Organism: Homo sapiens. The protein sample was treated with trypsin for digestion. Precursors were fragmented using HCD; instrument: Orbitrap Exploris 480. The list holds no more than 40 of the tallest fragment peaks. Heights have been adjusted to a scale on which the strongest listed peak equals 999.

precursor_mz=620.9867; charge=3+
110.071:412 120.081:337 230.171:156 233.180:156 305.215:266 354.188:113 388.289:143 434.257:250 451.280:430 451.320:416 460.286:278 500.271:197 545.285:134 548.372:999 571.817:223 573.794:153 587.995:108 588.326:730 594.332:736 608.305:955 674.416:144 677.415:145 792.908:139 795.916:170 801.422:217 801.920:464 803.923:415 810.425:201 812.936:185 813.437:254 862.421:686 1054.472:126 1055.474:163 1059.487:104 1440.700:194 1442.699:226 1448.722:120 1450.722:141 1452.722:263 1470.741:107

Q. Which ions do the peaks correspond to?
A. y2 at 548.37, b9-H3PO4 2+ at 608.31, p-H3PO4 3+ at 588.33, b5 at 862.42, y6-H3PO4 2+ at 451.28, y1 at 451.32, cleaved tag at 305.22, b1 at 434.26, y6 2+ at 500.27, b8 2+ at 573.79, y4-H3PO4 at 674.42, b7 2+ at 545.29

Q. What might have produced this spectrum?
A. (+304.21)-EQQGDARGS(+79.97)PK(+304.21) [99%]

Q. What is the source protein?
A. Zinc finger and BTB domain-containing protein 26 (ZBTB26, Q9HCK0), residues 150 to 160.

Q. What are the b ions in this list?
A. b1, b5, b7 and b8.

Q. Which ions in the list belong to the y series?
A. y1, y2 and y6.